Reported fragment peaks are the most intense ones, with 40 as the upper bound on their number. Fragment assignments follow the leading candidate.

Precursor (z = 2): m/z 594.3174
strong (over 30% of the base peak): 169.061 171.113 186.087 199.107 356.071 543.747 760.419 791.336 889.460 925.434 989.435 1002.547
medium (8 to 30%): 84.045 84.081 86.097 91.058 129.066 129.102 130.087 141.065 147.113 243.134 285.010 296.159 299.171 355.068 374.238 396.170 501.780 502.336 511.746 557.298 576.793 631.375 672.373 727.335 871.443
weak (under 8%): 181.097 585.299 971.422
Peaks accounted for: y1 at 147.113, y4 at 374.238, y5 at 502.336, y6 at 631.375, y7 at 760.419, y8 at 889.460, y9 at 1002.547, y9^2 at 501.780, b2 at 186.087, b3 at 299.171, y1-H2O at 129.102, y1-NH3 at 130.087, y8-H2O at 871.443, y10-NH3^2 at 557.298, b2-NH3 at 169.061, GI internal at 171.113, LE internal at 243.134, Imm-E-H2O at 84.045, Imm-K-NH3 at 84.081, Imm-L/I at 86.097
Plausible peptides:
1. GQLEEEKGGIK - 0.99
Formula: C50H86N14O19
Explained intensity: 58%
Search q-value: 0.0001

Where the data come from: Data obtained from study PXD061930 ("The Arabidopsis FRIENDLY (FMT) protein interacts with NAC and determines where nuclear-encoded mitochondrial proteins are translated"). Sample organism: Arabidopsis thaliana. Sample conditions: material: seedlings; time: 8 days growth, 6 h biotin labelling; medium: liquid medium; extract: streptavidin-purified biotinylated proteins, on-bead trypsin digest. Digestion was done with trypsin. Acquired on Q Exactive Plus.